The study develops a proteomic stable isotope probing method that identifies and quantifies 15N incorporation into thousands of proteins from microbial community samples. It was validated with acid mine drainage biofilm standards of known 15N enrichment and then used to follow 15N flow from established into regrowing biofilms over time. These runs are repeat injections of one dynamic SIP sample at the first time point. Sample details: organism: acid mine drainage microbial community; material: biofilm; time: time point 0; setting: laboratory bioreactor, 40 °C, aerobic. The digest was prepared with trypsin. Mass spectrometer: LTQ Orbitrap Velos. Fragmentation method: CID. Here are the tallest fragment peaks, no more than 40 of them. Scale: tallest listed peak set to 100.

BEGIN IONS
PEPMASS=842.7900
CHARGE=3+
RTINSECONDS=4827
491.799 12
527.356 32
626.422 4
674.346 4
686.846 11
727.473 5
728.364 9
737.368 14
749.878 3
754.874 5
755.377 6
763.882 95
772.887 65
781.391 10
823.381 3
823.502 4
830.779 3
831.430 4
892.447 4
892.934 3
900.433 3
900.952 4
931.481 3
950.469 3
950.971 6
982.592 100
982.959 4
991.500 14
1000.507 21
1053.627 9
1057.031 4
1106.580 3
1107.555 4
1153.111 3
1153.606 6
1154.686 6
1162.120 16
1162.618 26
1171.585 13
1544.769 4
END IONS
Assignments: y(10) (982.592), b(15)-H2O++ (763.882), b(15)++ (772.887), y(5) (527.356), b(23)++ 13C (1162.618), b(20)++ (1000.507), b(23)++ (1162.120), b(14)++ (737.368), b(20)-H2O++ (991.500), y(10)++ (491.799), b(13)++ (686.846), b(14)-H2O++ (728.364), y(11) (1053.627), b(23)-NH3++ (1153.606), b(19)++ (950.971), y(12) (1154.686), y(7) (727.473), y(6) (626.422), b(15) (1544.769), b(23)-H2O++ (1153.111)
Match: EFNLRGEEVLGGATAPSATVPLIGK
Est. probability: 90%
Mods: none
Molecular formula: C112H184N30O36
Calculated monoisotopic mass: 2525.3490 Da
Explained intensity: 84%
Bond coverage: 7 of 24
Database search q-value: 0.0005
Measured neutral mass: 2525.348 Da